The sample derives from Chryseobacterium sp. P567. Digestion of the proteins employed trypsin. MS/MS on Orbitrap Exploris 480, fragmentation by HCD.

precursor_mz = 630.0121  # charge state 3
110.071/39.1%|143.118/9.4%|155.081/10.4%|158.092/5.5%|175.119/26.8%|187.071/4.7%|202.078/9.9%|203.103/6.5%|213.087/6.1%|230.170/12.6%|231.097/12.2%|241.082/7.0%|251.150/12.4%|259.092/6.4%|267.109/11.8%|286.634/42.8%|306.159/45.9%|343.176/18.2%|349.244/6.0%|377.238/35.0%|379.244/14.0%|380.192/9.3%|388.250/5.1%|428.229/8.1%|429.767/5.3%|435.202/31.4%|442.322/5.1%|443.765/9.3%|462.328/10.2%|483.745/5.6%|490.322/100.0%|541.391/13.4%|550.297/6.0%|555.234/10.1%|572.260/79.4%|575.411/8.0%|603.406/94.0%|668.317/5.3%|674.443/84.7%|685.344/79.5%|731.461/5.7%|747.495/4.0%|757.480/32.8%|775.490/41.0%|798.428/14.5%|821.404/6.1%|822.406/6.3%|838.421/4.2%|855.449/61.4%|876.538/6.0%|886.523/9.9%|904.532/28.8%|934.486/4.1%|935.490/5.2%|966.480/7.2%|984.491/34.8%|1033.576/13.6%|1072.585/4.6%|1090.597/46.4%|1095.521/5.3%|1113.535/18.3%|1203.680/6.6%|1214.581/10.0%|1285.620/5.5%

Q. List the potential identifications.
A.
1. (+229.16)-FIIATEEGILHEMR: 99%

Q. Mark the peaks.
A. 490.322 -> b2; 603.406 -> b3; 674.443 -> b4; 685.344 -> y5; 572.260 -> y4; 855.449 -> y7; 1090.597 -> b8; 306.159 -> y2; 286.634 -> y4²⁺; 775.490 -> b5; 110.071 -> imm(H); 377.238 -> b1; 984.491 -> y8; 757.480 -> b5-H2O; 435.202 -> y3; 904.532 -> b6; 175.119 -> y1; 1113.535 -> y9; 343.176 -> y5²⁺; 798.428 -> y6; 1033.576 -> b7; 230.170 -> intact tag; 251.150 -> internal LH; 231.097 -> internal TE; 267.109 -> internal HE; 462.328 -> a2; 555.234 -> y4-NH3; 1214.581 -> y10; 886.523 -> b6-H2O; 380.192 -> internal LHE; 428.229 -> y7²⁺; 575.411 -> a3; 966.480 -> y8-H2O; 241.082 -> internal EE-H2O; 1203.680 -> b9; 203.103 -> internal TE-CO; 259.092 -> internal EE; 213.087 -> internal TE-H2O; 349.244 -> a1; 876.538 -> a6; 483.745 -> y8-H2O²⁺; 158.092 -> y1-NH3; 1285.620 -> y11; 1095.521 -> y9-H2O; 668.317 -> y5-NH3; 187.071 -> internal EG; 1072.585 -> b8-H2O; 838.421 -> y7-NH3; 747.495 -> a5

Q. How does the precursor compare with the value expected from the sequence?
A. Taking 630.0115 as the calculated m/z, the error equals +0.9 ppm.